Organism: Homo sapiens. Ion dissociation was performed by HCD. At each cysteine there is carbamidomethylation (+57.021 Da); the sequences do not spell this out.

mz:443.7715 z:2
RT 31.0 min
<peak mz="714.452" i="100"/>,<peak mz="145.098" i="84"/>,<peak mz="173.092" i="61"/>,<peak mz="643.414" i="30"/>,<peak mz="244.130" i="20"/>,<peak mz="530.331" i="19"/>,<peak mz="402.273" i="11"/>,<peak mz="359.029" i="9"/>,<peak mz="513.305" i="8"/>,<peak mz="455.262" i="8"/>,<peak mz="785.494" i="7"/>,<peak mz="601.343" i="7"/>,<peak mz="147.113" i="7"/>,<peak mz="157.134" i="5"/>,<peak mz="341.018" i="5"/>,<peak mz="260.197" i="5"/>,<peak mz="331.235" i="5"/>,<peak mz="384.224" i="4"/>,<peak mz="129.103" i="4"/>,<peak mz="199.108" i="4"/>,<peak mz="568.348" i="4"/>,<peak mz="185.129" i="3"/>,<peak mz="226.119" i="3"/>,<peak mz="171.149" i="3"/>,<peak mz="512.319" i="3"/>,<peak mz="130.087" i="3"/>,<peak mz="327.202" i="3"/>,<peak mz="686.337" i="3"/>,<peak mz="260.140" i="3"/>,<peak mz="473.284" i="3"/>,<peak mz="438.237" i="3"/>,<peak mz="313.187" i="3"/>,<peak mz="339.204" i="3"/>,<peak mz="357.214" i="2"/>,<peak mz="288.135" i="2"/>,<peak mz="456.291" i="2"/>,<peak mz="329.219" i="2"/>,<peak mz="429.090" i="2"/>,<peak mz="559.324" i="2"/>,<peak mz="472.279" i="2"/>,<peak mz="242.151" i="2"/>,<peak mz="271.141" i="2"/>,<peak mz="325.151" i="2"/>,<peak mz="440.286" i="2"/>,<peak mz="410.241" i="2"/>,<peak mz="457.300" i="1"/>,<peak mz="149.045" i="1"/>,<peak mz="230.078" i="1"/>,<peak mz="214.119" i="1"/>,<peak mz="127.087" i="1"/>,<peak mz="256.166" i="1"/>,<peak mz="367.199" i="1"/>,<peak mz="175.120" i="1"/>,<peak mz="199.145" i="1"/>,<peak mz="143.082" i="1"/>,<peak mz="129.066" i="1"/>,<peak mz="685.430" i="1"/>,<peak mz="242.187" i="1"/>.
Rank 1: TAALQAALK
Match probability: 99%
Other contenders: nothing close
Monoisotopic mass: 885.5284 Da
Share of listed intensity explained: 82%
Backbone bonds with an ion: 8 of 8
Species: Homo sapiens
Measured neutral mass: 885.528 Da
Residues whose order the peaks leave open: none
Labelled peaks:
* 129.103 = y(1)-H2O
* 130.087 = y(1)-NH3
* 143.082 = int AA
* 145.098 = a(2)
* 147.113 = y(1)
* 157.134 = int AL-CO
* 173.092 = b(2)
* 185.129 = int AL
* 226.119 = b(3)-H2O
* 242.151 = int LQ
* 242.187 = y(2)-H2O
* 244.130 = b(3)
* 256.166 = int AAL
* 260.197 = y(2)
* 271.141 = int QAA
* 313.187 = int ALQ
* 329.219 = a(4)
* 331.235 = y(3)
* 339.204 = b(4)-H2O
* 357.214 = b(4)
* 384.224 = int AALQ
* 402.273 = y(4)
* 513.305 = y(5)-NH3
* 530.331 = y(5)
* 643.414 = y(6)
* 714.452 = y(7)
* 785.494 = y(8)